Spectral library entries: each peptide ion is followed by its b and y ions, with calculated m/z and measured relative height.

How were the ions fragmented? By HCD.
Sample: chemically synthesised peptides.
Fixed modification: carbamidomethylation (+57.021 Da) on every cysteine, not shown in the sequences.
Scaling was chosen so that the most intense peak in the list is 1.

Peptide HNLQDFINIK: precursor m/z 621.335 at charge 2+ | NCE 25
MZ=147.113|INT=0.28 "y1"
MZ=252.109|INT=1.00 "b2"
MZ=260.197|INT=0.20 "y2"
MZ=365.193|INT=0.21 "b3"
MZ=374.240|INT=0.28 "y3"
MZ=378.177|INT=0.05 "b6^2"
MZ=434.719|INT=0.12 "b7^2"
MZ=439.243|INT=0.01 "y7^2"
MZ=487.324|INT=0.07 "y4"
MZ=491.741|INT=0.08 "b8^2"
MZ=493.252|INT=0.11 "b4"
MZ=495.785|INT=0.01 "y8^2"
MZ=548.283|INT=0.09 "b9^2"
MZ=552.806|INT=0.06 "y9^2"
MZ=608.279|INT=0.41 "b5"
MZ=634.392|INT=0.38 "y5"
MZ=749.419|INT=0.17 "y6"
MZ=755.347|INT=0.26 "b6"
MZ=868.431|INT=0.26 "b7"
MZ=877.478|INT=0.30 "y7"
MZ=982.474|INT=0.48 "b8"
MZ=990.562|INT=0.78 "y8"
MZ=1095.558|INT=0.25 "b9"
MZ=1104.605|INT=0.74 "y9"

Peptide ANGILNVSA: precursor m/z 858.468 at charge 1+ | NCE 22
MZ=356.193|INT=0.06 "b4"
MZ=390.198|INT=0.05 "y4"
MZ=469.277|INT=0.13 "b5"
MZ=503.282|INT=0.17 "y5"
MZ=583.320|INT=0.13 "b6"
MZ=673.388|INT=0.04 "y7"
MZ=682.388|INT=1.00 "b7"
MZ=769.420|INT=0.26 "b8"

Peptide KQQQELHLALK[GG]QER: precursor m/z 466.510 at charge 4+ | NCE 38
MZ=175.119|INT=0.46 "y1"
MZ=257.161|INT=0.09 "b2"
MZ=304.162|INT=0.55 "y2"
MZ=385.219|INT=0.09 "b3"
MZ=432.220|INT=1.00 "y3"
MZ=446.735|INT=0.84 "b7^2"
MZ=503.277|INT=0.40 "b8^2"
MZ=513.278|INT=0.06 "b4"
MZ=538.796|INT=0.55 "b9^2"
MZ=595.338|INT=0.16 "b10^2"
MZ=642.321|INT=0.14 "b5"
MZ=674.358|INT=0.15 "y4"
MZ=755.405|INT=0.44 "b6"
MZ=787.442|INT=0.06 "y5"
MZ=858.479|INT=0.15 "y6"
MZ=892.464|INT=0.16 "b7"
MZ=971.563|INT=0.04 "y7"
MZ=1005.548|INT=0.03 "b8"
MZ=1076.585|INT=0.03 "b9"